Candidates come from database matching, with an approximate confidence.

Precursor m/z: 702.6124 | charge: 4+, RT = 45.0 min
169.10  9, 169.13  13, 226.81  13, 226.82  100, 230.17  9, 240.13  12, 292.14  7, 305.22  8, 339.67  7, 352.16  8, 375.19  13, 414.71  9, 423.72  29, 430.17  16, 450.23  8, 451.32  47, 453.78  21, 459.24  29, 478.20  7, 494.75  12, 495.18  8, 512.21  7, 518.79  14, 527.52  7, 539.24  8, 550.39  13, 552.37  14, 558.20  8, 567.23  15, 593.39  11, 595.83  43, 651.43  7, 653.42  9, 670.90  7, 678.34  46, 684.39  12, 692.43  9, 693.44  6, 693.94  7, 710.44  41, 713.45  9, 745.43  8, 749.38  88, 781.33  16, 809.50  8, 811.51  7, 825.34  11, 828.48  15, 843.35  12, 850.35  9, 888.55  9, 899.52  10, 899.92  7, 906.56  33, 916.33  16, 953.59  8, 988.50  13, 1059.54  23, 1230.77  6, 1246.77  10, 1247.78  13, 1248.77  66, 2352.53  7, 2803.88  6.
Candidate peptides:
1. [TMTpro]-NSGDAPAAAPGNNETTEPVGTTK[TMTpro]: 90%
Elemental formula: C105[13C]14H193N29[15N]4O44
Precursor error: -0.9 ppm
Matched intensity: 36%
Precursor neutral mass: 2806.420 Da
Residues the ladder does not order: N1-D4, P6-A8, P10-E17
Explained peaks:
169.10  9 <?>, 169.13  13 <?>, 226.81  13 <?>, 226.82  100 <?>, 230.17  9 <?>, 240.13  12 <APA internal>, 292.14  7 <?>, 305.22  8 <tag ion>, 339.67  7 <?>, 352.16  8 <?>, 375.19  13 <?>, 414.71  9 <?>, 423.72  29 <?>, 430.17  16 <?>, 450.23  8 <?>, 451.32  47 <y1>, 453.78  21 <y6++>, 459.24  29 <?>, 478.20  7 <?>, 494.75  12 <?>, 495.18  8 <?>, 512.21  7 <PGNNE internal>, 518.79  14 <?>, 527.52  7 <?>, 539.24  8 <?>, 550.39  13 <?>, 552.37  14 <y2>, 558.20  8 <?>, 567.23  15 <?>, 593.39  11 <?>, 595.83  43 <?>, 651.43  7 <?>, 653.42  9 <y3>, 670.90  7 <?>, 678.34  46 <b4>, 684.39  12 <?>, 692.43  9 <y4-H2O>, 693.44  6 <?>, 693.94  7 <?>, 710.44  41 <y4>, 713.45  9 <?>, 745.43  8 <?>, 749.38  88 <b5>, 781.33  16 <?>, 809.50  8 <y5>, 811.51  7 <?>, 825.34  11 <?>, 828.48  15 <?>, 843.35  12 <?>, 850.35  9 <?>, 888.55  9 <y6-H2O>, 899.52  10 <?>, 899.92  7 <?>, 906.56  33 <y6>, 916.33  16 <?>, 953.59  8 <?>, 988.50  13 <b8>, 1059.54  23 <b9>, 1230.77  6 <?>, 1246.77  10 <?>, 1247.78  13 <?>, 1248.77  66 <?>, 2352.53  7 <?>, 2803.88  6 <?>.

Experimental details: Peptides were produced with trypsin as the protease. The instrument was Orbitrap Fusion Lumos.